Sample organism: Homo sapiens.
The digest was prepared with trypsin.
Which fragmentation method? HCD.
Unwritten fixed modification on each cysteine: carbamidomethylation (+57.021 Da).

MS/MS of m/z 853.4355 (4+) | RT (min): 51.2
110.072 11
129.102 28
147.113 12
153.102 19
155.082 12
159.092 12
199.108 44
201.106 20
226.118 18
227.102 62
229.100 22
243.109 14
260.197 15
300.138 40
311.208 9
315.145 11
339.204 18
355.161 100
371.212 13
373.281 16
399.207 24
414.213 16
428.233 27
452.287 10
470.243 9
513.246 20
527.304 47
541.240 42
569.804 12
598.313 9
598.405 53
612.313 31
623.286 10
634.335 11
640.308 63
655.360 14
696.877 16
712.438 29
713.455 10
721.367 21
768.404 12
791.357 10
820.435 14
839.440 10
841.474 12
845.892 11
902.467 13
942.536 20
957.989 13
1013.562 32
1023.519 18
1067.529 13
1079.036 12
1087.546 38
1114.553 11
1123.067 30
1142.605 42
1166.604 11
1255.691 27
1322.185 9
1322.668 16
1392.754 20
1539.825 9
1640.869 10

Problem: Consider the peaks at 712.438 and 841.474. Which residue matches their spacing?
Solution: Gap: 129.036 | Match: glutamate (E) | Residue mass: 129.043

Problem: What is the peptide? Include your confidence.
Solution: PEQWVKPMAVAGANQYTFHLEATENPGALIK (confidence 0.99)

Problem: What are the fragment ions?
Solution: y(1)+ (147.113), y(2)+ (260.197), y(3)+ (373.281), y(7)+ (712.438), y(8)+ (841.474), y(10)+ (1013.562), y(11)+ (1142.605), y(12)+ (1255.691), y(13)+ (1392.754), y(13)++ (696.877), y(14)+ (1539.825), y(15)+ (1640.869), y(16)++ (902.467), y(18)++ (1023.519), y(20)++ (1087.546), y(21)++ (1123.067), b(2)+ (227.102), b(3)+ (355.161), b(4)+ (541.240), b(5)+ (640.308), b(6)+ (768.404), b(9)+ (1067.529), b(10)+ (1166.604), y(1)-H2O+ (129.102), y(17)-NH3++ (957.989), y(20)-NH3++ (1079.036), y(21)-NH3++ (1114.553), b(5)-NH3+ (623.286), a(2)+ (199.108), a(4)+ (513.246), a(5)+ (612.313), int(PG) (155.082), int(PM-CO) (201.106), int(PGA) (226.118), int(PM) (229.100), int(NQ) (243.109), int(PMA) (300.138), int(QW) (315.145), int(PGAL) (339.204), int(PMAV) (399.207), int(QWV) (414.213), int(KPMA) (428.233), int(PGALI) (452.287), int(PMAVA) (470.243), imm H (110.072), imm W (159.092)

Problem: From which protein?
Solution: Ribulose-phosphate 3-epimerase (RPE, Q96AT9), residues 76 to 106.

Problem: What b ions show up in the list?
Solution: b2, b3, b4, b5, b6, b9 and b10.

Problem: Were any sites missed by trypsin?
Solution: No, none.